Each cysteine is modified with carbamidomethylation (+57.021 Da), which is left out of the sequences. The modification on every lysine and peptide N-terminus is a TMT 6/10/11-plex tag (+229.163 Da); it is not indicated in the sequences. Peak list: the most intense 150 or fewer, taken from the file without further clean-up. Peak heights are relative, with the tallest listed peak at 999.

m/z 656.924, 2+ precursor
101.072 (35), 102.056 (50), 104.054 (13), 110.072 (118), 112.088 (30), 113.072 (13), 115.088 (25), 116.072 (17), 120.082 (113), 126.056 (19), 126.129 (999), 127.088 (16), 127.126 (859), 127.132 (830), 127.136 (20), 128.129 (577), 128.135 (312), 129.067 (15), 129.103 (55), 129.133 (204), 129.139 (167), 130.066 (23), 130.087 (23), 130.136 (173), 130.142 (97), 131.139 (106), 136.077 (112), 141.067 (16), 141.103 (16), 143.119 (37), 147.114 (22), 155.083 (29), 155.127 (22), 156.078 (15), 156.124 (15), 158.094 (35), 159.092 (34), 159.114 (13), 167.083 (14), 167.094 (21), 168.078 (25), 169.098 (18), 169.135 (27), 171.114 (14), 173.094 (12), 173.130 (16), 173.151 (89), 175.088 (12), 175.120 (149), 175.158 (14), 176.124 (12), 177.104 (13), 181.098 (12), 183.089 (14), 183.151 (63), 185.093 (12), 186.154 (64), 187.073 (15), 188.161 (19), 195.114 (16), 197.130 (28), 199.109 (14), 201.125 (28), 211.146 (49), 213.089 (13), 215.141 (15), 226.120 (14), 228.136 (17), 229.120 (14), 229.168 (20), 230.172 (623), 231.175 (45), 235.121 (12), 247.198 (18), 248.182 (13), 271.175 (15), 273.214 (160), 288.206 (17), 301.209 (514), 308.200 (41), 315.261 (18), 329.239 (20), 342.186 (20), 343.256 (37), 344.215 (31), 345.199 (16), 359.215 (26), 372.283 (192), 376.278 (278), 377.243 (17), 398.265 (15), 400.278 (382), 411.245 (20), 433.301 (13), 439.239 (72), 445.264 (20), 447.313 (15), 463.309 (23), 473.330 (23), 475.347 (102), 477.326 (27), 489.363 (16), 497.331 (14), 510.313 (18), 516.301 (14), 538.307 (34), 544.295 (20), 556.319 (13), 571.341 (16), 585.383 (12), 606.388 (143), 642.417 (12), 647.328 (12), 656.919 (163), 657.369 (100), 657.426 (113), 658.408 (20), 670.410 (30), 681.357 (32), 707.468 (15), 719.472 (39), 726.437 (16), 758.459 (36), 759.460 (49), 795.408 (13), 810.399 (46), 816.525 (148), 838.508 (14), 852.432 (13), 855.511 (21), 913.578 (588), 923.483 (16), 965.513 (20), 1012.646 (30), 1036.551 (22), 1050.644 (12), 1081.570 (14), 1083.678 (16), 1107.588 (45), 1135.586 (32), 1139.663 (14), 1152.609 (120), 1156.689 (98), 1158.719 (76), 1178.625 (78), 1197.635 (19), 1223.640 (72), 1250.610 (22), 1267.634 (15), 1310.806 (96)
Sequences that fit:
#1 AVPPIMVK | low, 50%
#2 AVPPLMVK | low, 50%
Precursor neutral mass: 1311.833 Da
Fragment annotation, assuming the first:
104.054	imm(M)
126.129	reporter ion
127.126	reporter ion
127.132	reporter ion
127.136	reporter ion
128.129	reporter ion
128.135	reporter ion
129.133	reporter ion
129.139	reporter ion
130.136	reporter ion
130.142	reporter ion
131.139	reporter ion
169.135	internal VP-CO
183.151	internal PI-CO
195.114	internal PP
197.130	internal VP
211.146	internal PI
230.172	tag ion
231.175	tag ion iso1
273.214	a1
301.209	b1
308.200	internal PPI
342.186	internal PIM
372.283	a2
376.278	y1
400.278	b2
439.239	internal PPIM
475.347	y2
497.331	b3
538.307	internal PPIMV
606.388	y3
707.468	b5
719.472	y4
816.525	y5
838.508	b6
913.578	y6
1012.646	y7

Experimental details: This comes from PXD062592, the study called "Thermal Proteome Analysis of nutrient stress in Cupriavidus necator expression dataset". The biological material was derived from Cupriavidus necator H16. Recorded for this sample: strain: H16; material: cells. Proteolysis was carried out with trypsin. The mass spectrometer used for acquisition was Q Exactive. Processing: isotope clusters collapsed and converted to charge 1; other peaks left as measured.